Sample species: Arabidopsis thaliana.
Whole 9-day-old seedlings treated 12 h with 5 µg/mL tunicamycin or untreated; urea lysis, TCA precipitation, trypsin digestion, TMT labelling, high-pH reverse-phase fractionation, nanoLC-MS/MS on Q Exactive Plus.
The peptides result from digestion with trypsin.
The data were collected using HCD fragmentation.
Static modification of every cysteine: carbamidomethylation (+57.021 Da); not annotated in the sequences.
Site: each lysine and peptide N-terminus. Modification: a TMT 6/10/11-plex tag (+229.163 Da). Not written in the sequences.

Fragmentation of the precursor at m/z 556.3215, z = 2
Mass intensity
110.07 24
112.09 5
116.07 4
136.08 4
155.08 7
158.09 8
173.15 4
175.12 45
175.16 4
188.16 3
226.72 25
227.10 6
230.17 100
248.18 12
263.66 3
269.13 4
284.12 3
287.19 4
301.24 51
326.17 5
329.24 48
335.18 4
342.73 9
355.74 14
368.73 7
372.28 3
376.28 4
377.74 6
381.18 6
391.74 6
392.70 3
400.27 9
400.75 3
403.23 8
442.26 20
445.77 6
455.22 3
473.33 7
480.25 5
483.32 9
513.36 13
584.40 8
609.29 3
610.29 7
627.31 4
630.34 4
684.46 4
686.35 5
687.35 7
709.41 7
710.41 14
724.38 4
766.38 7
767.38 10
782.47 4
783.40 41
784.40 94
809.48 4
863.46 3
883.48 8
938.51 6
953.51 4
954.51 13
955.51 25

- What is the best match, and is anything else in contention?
  VPGPEVER [near certain, 99%]

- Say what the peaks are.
  - 230.17: intact tag
- 301.24: a1
- 329.24: b1
- 175.12: y1
- 783.40: y7
- 483.32: b3
- 403.23: y3
- 158.09: y1-NH3
- 709.41: b5
- 766.38: y7-NH3
- 381.18: internal PGPE
- 326.17: internal PEV
- 112.09: imm. R-NH3
- 480.25: internal PGPEV
- 686.35: y6
- 284.12: internal GPE
- 455.22: internal PEVE
- 609.29: internal PGPEVE

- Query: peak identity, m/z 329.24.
  Peak m/z 329.24 -> b1: the first residue (V), charge 1+.